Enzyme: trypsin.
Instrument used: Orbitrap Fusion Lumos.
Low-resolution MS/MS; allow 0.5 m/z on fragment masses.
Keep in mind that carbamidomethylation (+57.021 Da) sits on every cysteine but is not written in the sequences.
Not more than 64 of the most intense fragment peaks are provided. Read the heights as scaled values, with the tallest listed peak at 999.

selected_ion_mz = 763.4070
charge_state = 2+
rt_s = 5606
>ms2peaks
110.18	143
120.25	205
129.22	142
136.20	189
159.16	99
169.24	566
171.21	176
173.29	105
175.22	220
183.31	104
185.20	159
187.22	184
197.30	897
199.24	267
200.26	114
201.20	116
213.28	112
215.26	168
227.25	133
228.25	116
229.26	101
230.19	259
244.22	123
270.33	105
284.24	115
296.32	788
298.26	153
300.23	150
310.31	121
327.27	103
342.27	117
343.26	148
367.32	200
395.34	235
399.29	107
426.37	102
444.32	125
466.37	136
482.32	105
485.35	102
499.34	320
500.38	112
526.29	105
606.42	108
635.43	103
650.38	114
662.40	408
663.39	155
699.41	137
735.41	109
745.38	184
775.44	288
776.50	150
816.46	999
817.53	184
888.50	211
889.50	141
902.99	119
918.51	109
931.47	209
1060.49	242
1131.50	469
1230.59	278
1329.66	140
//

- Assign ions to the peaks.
  y1 at 175.22; y5 at 606.42; y7 at 816.46; y8 at 931.47; y9 at 1060.49; y10 at 1131.50; y11 at 1230.59; y12 at 1329.66; b2 at 197.30; b3 at 296.32; b4 at 395.34; b5 at 466.37; y3-H2O at 327.27; a2 at 169.24; a4 at 367.32; y7 isotope at 817.53

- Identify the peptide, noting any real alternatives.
  PVVVAEDPLTCVAR
Confidence: 0.99

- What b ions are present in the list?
  b2, b3, b4 and b5.

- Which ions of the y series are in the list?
  y1, y5, y7, y8, y9, y10, y11 and y12.

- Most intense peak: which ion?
  The peak at m/z 816.46 is assigned to y7, which represents the last 7 residues (PLTCVAR), charge 1+.